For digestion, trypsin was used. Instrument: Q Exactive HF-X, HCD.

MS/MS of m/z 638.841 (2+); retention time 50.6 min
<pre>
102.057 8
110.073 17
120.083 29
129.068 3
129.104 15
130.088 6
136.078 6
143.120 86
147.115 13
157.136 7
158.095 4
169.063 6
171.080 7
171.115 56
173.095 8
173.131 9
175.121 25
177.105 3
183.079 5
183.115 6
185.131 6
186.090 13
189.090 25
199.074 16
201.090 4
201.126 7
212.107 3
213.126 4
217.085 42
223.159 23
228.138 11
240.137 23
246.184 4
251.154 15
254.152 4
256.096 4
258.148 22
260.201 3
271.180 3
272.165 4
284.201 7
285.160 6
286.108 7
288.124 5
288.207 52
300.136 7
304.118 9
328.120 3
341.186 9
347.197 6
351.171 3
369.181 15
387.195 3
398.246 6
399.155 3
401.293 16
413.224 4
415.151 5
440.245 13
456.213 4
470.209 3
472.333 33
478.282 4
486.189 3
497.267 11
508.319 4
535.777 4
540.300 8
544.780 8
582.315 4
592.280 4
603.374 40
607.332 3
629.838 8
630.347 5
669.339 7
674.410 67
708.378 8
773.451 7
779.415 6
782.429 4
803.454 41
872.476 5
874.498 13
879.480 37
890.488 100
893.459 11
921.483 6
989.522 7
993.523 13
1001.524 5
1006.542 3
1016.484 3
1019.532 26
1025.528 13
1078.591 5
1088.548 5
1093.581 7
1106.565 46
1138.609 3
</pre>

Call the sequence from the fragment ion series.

The precursor has m/z 638.841 and charge 2+, which gives a neutral mass of 1275.667 Da.

The y series goes from the C-terminus, and its starting value is water plus a proton (19.018):
y1 175.121: +156.103 = R
y2 288.207: +113.086 = L/I
y3 401.293: +113.086 = L/I
y4 472.333: +71.040 = A
y5 603.374: +131.041 = M
y6 674.410: +71.036 = A
y7 803.454: +129.044 = E
y8 890.488: +87.034 = S
y9 1019.532: +129.044 = E
y10 1106.565: +87.033 = S
From the final y ion to the full peptide (MH+): 170.11 = a gap that may be A + V, or G + L/I (this step gives no order)

Series: b; read from: N-terminus; start: a proton (1.007):
b2 171.115: +170.108 = a gap that may be A + V, or G + L/I (this step gives no order)
b3 258.148: +87.033 = S
b4 387.195: +129.047 = E

Putting the steps together: <170.108>SESEAMALLR. This is not a full sequence. Read L as L or I.

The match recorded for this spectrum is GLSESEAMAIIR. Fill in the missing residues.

170.108 Da is GL, whose residues add up to 170.106.
Total: 1275.649 Da calculated, 1275.667 Da from the precursor.

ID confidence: firm
Peak identities: 175.121 is y1 | 288.207 is y2 | 401.293 is y3 | 472.333 is y4 | 603.374 is y5 | 674.410 is y6 | 803.454 is y7 | 890.488 is y8 | 1019.532 is y9 | 1106.565 is y10 | 171.115 is b2 | 258.148 is b3 | 387.195 is b4 | 158.095 is y1-NH3 | 271.180 is y2-NH3 | 872.476 is y8-H2O | 1001.524 is y9-H2O | 1088.548 is y10-H2O | 544.780 is y10-H2O++ | 240.137 is b3-H2O | 369.181 is b4-H2O | 456.213 is b5-H2O | 143.120 is a2 | 629.838 is parent-H2O++ | 157.136 is int AI-CO | 173.095 is int EA-CO | 173.131 is int LS-CO | 183.079 is int EA-H2O | 183.115 is int LS-H2O | 185.131 is int AI | 189.090 is int SE-CO | 199.074 is int SE-H2O | 201.090 is int EA | 201.126 is int LS | 217.085 is int SE | 286.108 is int SES-H2O | 288.124 is int SEA | 304.118 is int SES | 102.057 is Imm-E